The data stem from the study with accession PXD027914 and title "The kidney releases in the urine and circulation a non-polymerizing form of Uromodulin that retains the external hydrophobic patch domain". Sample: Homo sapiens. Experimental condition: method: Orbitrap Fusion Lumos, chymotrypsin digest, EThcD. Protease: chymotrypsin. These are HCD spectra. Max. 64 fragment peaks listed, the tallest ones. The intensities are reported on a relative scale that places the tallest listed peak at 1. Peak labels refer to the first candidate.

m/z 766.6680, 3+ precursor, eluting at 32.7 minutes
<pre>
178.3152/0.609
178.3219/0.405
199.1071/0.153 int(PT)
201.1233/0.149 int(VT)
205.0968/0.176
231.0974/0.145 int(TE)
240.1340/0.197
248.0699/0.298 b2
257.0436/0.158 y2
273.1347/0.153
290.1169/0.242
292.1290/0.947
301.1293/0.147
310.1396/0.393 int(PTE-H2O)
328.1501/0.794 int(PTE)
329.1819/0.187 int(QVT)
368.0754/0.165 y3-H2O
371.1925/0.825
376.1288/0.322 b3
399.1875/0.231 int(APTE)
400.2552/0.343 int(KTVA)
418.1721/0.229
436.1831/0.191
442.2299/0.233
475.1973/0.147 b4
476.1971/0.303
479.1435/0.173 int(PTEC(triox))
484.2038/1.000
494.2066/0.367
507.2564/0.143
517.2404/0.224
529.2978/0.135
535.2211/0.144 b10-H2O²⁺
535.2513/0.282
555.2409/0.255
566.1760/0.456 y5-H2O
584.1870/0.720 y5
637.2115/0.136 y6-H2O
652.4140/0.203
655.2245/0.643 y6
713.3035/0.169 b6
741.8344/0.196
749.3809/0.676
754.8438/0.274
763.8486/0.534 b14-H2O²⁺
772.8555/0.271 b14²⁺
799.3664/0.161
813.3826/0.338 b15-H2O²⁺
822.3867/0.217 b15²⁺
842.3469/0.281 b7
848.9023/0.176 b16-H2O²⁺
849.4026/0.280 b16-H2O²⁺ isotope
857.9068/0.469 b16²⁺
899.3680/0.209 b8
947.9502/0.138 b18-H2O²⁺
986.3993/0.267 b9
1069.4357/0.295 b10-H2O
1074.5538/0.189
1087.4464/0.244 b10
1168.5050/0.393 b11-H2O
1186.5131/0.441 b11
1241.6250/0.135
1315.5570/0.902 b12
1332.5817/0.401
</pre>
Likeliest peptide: SC(cam)QVTHEGSTVEKTVAPTEC(triox)S
How sure: very likely
Calculated monoisotopic mass: 2296.9788 Da; Explained intensity: 55%; Cleavages seen: 14 of 20; Stretches of unproven order: S1-C2, T5-H6, K13-T14, P17-E19, C20-S21